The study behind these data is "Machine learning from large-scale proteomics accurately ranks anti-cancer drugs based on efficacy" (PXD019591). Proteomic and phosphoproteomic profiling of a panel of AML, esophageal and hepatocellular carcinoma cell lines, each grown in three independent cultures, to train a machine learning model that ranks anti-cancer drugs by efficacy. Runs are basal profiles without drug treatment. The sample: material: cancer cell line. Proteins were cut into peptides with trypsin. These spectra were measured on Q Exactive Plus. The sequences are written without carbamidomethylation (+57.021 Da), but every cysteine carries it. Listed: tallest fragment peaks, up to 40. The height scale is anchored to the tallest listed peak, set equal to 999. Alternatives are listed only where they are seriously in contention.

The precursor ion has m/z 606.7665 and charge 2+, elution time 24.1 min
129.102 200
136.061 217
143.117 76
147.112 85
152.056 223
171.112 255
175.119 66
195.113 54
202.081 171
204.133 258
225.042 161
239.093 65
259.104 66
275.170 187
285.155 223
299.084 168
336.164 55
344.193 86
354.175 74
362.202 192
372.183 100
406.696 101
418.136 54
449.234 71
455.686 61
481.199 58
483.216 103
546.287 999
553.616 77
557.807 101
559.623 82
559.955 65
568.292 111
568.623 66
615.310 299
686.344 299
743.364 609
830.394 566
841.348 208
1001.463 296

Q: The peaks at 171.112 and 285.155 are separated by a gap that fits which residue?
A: The gap equals 114.043 and corresponds to asparagine (N), which has a residue mass of 114.043.

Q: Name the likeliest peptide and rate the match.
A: LGNSGAS[Phospho]PSSAGK
How sure: confident, 99%

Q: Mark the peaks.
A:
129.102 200 y1-18
136.061 217 ?
143.117 76 a2
147.112 85 y1
152.056 223 ?
171.112 255 b2
175.119 66 ?
195.113 54 ?
202.081 171 int. NS
204.133 258 y2
225.042 161 ?
239.093 65 ?
259.104 66 int. GNS
275.170 187 y3
285.155 223 b3
299.084 168 ?
336.164 55 ?
344.193 86 y4-18
354.175 74 b4-18
362.202 192 y4
372.183 100 b4
406.696 101 ?
418.136 54 ?
449.234 71 y5
455.686 61 y10-18^2
481.199 58 ?
483.216 103 b6-17
546.287 999 y6
553.616 77 ?
557.807 101 ?
559.623 82 ?
559.955 65 ?
568.292 111 ?
568.623 66 ?
615.310 299 y7-98
686.344 299 y8-98
743.364 609 y9-98
830.394 566 y10-98
841.348 208 y9
1001.463 296 y12-98

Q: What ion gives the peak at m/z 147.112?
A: m/z: 147.112 | Ion: y1 | Description: the last residue (K), charge 1+

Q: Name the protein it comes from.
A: MAX gene-associated protein (MGA, Q8IWI9), residues 3053 to 3065.

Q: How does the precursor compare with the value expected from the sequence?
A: Compared with the calculated m/z (606.7664), the error amounts to +0.1 ppm.

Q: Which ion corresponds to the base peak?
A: That peak, m/z 546.287, is y6: the last 6 residues (PSSAGK), charge 1+.